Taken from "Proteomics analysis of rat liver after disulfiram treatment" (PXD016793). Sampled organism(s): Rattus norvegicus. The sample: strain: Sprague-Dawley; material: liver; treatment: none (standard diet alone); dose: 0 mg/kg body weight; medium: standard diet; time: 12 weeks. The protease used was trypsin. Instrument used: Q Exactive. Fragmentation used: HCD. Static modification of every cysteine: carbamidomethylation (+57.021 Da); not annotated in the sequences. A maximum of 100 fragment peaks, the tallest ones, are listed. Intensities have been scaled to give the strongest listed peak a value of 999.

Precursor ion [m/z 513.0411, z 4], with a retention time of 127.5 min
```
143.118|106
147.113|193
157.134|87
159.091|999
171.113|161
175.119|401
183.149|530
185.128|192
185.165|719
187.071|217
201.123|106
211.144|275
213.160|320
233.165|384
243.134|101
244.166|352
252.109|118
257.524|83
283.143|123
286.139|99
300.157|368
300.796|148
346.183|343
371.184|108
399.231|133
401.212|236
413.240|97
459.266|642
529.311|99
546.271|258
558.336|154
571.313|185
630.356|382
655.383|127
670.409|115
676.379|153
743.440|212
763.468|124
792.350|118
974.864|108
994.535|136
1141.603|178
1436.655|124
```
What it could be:
1. VLGELWPLFGGHLTKPER: 0.90
Formula: C97H149N25O24
Matched intensity: 61%
Backbone bonds with an ion: 10 of 17
From protein: ATP-binding cassette sub-family D member 3 (Abcd3, P16970)
Residues: 485-502
Organism: Rattus norvegicus
Measured neutral mass: 2048.135 Da
Order not fixed by the main ion series: V1-L2, G3-E4, L5-W6, P7-L8, G10-H12, P16-E17
Fragment annotation: LG-CO internal 143.118; Imm-W 159.091; LG internal 171.113; y1 175.119; PL-CO internal 183.149; a2 185.165; GE internal 187.071; PL internal 211.144; b2 213.160; EL internal 243.134; GGH internal 252.109; LGE internal 300.157; b4 399.231; y3 401.212; LGEL internal 413.240; y4 529.311; y10++ 571.313; y5 630.356; y12++ 676.379; y6 743.440; y9 994.535; y10 1141.603